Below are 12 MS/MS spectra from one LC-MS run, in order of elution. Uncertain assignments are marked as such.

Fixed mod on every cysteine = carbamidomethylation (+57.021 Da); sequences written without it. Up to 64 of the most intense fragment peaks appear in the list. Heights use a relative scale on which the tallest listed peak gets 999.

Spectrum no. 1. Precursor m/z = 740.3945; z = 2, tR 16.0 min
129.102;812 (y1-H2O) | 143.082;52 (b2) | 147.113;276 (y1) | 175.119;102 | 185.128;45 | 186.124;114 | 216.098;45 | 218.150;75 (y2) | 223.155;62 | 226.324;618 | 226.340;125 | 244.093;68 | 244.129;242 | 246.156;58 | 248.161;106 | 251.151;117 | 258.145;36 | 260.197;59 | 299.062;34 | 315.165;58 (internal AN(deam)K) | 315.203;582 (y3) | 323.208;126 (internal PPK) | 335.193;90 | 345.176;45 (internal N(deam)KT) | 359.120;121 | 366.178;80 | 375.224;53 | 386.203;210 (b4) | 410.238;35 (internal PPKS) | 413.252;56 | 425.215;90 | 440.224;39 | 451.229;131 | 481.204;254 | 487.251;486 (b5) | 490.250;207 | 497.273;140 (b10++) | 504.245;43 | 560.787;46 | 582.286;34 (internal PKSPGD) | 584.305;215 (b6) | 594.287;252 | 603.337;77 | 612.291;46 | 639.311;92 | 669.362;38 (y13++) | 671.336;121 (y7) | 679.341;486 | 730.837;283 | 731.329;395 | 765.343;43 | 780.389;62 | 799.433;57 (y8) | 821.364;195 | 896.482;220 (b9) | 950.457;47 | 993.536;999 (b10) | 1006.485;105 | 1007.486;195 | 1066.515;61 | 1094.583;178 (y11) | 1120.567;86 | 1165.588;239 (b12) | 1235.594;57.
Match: AAN(deam)KTPPKSPGDPAK [probable]
Modified residues: deamidation on N3
Mass error: +1.0 ppm
Order not shown by the fragments: N3-K4, G11-D12

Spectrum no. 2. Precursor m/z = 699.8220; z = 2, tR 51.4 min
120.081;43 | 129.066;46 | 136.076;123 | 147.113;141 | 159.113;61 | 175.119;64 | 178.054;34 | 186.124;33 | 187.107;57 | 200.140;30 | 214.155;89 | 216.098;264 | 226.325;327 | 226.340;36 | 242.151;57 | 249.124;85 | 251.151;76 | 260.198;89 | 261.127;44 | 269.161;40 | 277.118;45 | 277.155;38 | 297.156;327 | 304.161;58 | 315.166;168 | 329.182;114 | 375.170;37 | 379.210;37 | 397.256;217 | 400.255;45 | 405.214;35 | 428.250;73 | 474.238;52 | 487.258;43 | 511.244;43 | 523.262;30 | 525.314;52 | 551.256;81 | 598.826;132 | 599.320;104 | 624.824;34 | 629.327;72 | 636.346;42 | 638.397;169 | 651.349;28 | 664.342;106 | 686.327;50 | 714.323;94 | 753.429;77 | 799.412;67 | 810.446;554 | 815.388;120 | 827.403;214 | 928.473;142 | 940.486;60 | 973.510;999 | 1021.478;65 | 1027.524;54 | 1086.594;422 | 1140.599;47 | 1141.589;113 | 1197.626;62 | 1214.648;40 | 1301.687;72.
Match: no confident match

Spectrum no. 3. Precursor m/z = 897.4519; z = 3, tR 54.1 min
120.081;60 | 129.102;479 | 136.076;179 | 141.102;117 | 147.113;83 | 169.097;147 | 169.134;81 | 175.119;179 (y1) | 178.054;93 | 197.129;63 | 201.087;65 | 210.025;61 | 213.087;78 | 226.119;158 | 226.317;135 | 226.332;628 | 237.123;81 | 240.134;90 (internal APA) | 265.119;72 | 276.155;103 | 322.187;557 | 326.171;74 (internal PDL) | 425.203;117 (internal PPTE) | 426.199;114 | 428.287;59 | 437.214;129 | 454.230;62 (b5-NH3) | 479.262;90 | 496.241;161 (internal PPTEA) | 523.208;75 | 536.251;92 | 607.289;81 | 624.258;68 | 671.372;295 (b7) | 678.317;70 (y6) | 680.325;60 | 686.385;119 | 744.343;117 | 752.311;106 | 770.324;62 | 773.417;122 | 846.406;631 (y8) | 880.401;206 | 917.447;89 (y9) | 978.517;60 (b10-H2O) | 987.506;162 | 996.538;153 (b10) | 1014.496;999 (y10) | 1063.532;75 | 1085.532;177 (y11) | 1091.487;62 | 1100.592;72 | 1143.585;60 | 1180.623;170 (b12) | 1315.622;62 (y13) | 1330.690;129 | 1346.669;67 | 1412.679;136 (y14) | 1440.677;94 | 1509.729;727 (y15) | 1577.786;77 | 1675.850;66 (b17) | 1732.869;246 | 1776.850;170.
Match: AKAAETVPDLPSPPTEAPAPASNTSNR selected as M+1 [probable]
Modified residues: none
Order not shown by the fragments: A1-V7, P8-L10, P11-S12, T15-E16, P20-A21, S22-N26

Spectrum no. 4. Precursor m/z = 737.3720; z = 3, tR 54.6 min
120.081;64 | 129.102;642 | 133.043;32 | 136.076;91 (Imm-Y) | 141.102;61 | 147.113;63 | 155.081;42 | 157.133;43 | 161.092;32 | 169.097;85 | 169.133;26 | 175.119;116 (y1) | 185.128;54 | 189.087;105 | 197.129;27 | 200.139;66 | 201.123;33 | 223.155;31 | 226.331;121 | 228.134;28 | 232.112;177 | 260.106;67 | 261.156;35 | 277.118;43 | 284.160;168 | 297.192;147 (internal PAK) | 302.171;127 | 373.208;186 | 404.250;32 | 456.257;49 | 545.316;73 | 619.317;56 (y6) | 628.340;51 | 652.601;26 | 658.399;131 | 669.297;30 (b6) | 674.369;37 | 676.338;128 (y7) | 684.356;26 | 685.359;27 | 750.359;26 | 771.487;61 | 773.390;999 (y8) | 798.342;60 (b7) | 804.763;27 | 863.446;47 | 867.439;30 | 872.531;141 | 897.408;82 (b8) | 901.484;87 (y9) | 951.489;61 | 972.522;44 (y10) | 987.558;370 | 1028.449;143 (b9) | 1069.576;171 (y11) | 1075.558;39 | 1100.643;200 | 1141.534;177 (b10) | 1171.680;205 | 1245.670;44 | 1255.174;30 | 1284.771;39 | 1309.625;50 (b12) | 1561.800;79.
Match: YDGPVHEVMLPAKPGSGTQAR [confident]
Modified residues: none
Mass error: -0.4 ppm
Termini: one end was not made by the enzyme
Order not shown by the fragments: Y1-H6, S16-A20

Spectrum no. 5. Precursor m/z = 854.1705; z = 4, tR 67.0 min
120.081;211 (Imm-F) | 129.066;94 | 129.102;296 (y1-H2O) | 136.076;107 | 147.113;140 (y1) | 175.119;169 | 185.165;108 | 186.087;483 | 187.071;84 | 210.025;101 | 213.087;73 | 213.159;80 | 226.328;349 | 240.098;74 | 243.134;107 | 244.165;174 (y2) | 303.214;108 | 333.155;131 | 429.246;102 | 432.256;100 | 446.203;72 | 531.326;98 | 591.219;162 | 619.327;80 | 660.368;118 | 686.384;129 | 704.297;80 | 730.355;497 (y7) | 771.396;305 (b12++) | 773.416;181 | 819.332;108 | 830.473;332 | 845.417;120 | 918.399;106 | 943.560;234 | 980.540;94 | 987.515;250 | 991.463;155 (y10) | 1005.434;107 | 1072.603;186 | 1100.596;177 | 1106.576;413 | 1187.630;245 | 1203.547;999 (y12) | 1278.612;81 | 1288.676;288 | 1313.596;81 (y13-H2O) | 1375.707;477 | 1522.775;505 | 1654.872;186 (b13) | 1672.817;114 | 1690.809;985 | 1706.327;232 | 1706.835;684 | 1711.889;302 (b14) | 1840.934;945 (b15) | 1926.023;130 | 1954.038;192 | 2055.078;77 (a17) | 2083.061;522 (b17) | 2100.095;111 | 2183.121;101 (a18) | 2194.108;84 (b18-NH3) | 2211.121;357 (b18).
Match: REFKPRPQEPFELGELEQPN(deam)GGFPCASAPK [probable]
Modified residues: deamidation on N20
Mass error: +0.5 ppm
Order not shown by the fragments: R1-E12, L16-E17, P19-N20, G21-F23, P24-A28

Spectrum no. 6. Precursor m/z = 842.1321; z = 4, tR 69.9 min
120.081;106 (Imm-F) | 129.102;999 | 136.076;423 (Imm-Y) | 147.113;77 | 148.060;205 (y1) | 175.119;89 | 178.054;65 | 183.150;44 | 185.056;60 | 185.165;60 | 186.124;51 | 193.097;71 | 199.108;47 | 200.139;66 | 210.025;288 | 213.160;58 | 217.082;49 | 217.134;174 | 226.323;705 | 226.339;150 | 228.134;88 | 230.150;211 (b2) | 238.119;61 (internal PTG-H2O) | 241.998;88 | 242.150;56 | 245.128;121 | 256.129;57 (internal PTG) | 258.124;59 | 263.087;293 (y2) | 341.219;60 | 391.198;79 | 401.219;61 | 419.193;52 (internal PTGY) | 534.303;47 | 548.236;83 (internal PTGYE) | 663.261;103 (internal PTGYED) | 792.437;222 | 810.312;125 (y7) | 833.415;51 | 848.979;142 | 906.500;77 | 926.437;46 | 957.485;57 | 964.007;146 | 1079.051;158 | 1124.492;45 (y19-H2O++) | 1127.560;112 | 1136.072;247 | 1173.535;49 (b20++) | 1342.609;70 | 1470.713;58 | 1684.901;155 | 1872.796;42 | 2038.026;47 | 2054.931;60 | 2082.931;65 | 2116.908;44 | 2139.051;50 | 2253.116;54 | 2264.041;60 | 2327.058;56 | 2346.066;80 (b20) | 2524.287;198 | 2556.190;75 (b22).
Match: TKPFPWGDGNHTLFHN(deam)PHM(ox)NPLPTGYEDE [unlikely] or TKPFPWGDGN(deam)HTLFHNPHM(ox)NPLPTGYEDE [unlikely] or TKPFPWGDGNHTLFHNPHM(ox)N(deam)PLPTGYEDE [unlikely] or TKPFPWGDGNHTLFHNPHM(ox)NPLPTGYEDE selected as M+1 [unlikely]

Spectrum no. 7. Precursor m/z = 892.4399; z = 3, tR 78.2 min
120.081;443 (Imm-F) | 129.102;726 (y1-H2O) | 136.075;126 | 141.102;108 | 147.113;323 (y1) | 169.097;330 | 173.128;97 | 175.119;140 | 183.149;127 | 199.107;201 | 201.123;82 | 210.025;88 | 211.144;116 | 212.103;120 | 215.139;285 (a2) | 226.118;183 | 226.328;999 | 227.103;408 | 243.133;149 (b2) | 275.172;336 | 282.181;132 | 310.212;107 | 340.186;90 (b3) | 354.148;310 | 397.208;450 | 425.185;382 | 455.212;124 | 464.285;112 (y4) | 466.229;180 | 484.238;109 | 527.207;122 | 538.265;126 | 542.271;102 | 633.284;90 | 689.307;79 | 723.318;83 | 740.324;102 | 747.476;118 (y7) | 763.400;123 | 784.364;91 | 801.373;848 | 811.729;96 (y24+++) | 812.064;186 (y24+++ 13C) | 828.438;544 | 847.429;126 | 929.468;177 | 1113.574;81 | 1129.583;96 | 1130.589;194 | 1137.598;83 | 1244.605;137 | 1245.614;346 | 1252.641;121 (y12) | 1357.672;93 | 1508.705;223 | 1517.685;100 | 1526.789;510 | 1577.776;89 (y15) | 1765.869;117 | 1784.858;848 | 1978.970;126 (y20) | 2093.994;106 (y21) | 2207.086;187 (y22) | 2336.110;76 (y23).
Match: IEPELDGSSAVTSHDSSTN(deam)GLIGFIK [probable]
Modified residues: deamidation on N19
Mass error: +0.2 ppm
Order not shown by the fragments: I1-E2, G7-V11, T12-H14, D15-N19, G20-I22, G23-I25

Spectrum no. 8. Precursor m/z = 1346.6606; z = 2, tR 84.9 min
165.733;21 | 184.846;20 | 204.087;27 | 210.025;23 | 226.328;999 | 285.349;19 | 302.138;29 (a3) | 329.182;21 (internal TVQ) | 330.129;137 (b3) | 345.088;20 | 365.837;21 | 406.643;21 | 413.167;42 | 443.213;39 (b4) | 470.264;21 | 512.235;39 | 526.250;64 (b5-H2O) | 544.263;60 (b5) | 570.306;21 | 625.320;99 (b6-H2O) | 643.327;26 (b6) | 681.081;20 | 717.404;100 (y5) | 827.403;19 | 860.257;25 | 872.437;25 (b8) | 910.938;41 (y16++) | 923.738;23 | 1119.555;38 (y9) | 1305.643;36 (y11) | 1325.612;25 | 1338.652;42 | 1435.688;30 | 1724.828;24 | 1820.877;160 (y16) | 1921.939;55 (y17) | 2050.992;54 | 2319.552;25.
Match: N(deam)DVITVQTPAFAESVTEGDVRWEK [probable]
Modified residues: deamidation on N1
Mass error: +1.4 ppm
Order not shown by the fragments: N1-V3, P9-E13, S14-V15, T16-D19, V20-K24

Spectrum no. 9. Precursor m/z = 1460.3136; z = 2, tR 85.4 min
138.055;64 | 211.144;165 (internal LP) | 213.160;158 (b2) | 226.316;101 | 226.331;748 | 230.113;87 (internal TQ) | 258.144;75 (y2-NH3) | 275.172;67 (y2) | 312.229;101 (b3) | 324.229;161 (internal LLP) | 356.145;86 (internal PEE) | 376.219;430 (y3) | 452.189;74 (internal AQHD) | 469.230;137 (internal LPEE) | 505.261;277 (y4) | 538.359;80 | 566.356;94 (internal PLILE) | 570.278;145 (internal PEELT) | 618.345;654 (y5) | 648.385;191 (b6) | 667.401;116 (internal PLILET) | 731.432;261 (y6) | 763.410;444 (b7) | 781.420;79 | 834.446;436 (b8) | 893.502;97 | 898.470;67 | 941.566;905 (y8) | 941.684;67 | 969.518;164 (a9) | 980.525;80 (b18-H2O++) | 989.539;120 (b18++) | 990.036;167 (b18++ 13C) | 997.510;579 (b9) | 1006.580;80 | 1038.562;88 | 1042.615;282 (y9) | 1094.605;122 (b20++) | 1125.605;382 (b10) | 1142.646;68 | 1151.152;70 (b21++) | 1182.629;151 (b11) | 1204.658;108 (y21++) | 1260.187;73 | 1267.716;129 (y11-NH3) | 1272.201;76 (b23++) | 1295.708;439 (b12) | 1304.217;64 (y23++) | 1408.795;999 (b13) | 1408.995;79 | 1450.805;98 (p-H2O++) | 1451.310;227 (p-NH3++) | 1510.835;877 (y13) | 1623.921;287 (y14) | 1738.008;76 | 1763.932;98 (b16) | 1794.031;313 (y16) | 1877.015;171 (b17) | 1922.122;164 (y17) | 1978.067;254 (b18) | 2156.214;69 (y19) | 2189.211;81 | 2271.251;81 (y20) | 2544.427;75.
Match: VLVAQHDAYKGLLPEELTPLILETQK selected as M+1 [confident]
Modified residues: none
Order not shown by the fragments: V1-L2, A4-Q5, P14-E16, P19-L20, Q25-K26

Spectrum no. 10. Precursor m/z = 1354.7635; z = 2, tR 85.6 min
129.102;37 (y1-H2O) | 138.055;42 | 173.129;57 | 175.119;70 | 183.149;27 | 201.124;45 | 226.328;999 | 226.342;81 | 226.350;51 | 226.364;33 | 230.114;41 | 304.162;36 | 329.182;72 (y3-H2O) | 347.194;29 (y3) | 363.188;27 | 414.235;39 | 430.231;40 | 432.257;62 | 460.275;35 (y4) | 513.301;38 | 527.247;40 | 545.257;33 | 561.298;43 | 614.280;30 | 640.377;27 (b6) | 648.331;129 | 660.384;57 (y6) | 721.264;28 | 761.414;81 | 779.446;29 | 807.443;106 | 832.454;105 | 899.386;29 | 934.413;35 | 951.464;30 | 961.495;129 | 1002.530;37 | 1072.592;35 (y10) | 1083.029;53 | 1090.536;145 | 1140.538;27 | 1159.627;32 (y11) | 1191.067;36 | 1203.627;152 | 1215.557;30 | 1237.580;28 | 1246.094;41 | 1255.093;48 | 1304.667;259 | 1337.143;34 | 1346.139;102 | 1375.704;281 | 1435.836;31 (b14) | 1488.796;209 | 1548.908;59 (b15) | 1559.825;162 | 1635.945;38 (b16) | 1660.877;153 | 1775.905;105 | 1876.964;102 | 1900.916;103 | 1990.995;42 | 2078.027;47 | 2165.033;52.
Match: ILAGREPGITTVQVLSPLSDSILAEK selected as M+1 [probable]
Modified residues: none
Order not shown by the fragments: I1-E6, P7-V14, P17-D20, S21-I22, A24-K26

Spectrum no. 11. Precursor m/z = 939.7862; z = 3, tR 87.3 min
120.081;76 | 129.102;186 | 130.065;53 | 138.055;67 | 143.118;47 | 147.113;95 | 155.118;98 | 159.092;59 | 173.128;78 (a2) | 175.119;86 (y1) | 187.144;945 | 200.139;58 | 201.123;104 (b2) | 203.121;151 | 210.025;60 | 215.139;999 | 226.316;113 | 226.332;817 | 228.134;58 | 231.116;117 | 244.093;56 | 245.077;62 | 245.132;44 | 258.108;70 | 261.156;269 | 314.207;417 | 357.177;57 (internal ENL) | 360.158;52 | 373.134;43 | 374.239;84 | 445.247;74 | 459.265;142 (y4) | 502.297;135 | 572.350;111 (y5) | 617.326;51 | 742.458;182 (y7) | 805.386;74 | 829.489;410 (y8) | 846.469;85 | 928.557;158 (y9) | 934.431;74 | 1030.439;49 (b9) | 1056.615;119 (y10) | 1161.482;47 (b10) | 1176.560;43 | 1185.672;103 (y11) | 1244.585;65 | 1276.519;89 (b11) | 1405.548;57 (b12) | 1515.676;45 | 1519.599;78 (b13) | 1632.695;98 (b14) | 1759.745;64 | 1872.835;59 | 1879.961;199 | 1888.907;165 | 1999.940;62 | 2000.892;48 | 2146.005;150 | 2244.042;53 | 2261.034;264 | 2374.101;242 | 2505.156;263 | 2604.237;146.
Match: VTNDAREN(deam)EMDENLEQVSGIIGNLR [possible] or VTN(deam)DARENEMDENLEQVSGIIGNLR [possible]
The fragments leave the site open.

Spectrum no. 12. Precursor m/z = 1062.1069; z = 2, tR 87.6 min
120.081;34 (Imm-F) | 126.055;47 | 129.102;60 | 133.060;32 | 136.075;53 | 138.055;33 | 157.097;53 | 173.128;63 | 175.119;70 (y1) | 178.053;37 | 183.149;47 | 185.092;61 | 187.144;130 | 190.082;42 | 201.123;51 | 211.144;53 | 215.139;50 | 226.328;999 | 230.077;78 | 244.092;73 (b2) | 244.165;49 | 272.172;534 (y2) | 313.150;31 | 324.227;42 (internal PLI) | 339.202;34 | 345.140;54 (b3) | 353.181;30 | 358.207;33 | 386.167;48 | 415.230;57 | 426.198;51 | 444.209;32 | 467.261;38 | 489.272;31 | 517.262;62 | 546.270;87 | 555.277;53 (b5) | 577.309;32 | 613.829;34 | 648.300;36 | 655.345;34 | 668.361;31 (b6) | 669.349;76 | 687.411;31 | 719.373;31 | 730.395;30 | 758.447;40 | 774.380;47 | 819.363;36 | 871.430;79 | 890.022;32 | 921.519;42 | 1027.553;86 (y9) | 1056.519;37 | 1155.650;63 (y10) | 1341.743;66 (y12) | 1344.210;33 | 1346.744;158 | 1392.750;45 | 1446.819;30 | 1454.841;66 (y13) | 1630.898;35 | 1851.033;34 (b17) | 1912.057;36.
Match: DQTPLILSVKPSFLVPDPR selected as M+1 [probable]
Modified residues: none
Order not shown by the fragments: D1-Q2, P4-L5, S8-V9, P11-D17

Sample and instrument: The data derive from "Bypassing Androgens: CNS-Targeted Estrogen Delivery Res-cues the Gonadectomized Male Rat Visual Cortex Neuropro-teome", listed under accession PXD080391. Sample species: Rattus norvegicus. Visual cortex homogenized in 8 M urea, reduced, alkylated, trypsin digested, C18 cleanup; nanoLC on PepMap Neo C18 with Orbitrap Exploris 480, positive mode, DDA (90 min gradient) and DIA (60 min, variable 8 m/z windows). Sample details: strain: Brown Norway; material: visual cortex. The proteins had been digested by trypsin. Which instrument? Orbitrap Exploris 480.